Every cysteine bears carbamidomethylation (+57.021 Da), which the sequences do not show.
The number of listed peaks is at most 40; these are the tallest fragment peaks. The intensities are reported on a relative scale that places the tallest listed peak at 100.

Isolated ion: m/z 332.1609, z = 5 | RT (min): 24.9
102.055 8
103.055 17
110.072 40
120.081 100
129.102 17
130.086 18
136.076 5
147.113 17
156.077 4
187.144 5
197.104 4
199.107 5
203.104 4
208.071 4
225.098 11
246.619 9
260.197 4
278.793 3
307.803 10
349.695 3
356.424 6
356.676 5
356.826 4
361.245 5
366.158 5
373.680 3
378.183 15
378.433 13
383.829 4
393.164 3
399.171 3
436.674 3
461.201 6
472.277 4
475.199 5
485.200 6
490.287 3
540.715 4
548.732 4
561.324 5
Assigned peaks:
* 102.055 = E immonium
* 110.072 = H immonium
* 120.081 = F immonium
* 129.102 = y1-H2O
* 130.086 = y1-NH3
* 136.076 = Y immonium
* 147.113 = y1
* 197.104 = internal-SH-CO
* 225.098 = internal-SH
* 260.197 = y2
* 349.695 = y6^2+
* 361.245 = y3
* 366.158 = b9^3+
* 472.277 = y4-H2O
* 490.287 = y4
* 548.732 = b9^2+
* 561.324 = y5
Proposed peptide: FSHGTHEYHAETIK - high, 90%
Mods: none | Theoretical neutral mass: 1655.7692 Da | Precursor error: -0.7 ppm | Intensity explained: 64% | Neutral mass: 1655.768 Da | Residues the ladder does not order: F1-Y8

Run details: The sample is from Homo sapiens. Experimental condition: material: saliva; clinical group: healthy; fraction: 1. Spectra were acquired by HCD fragmentation.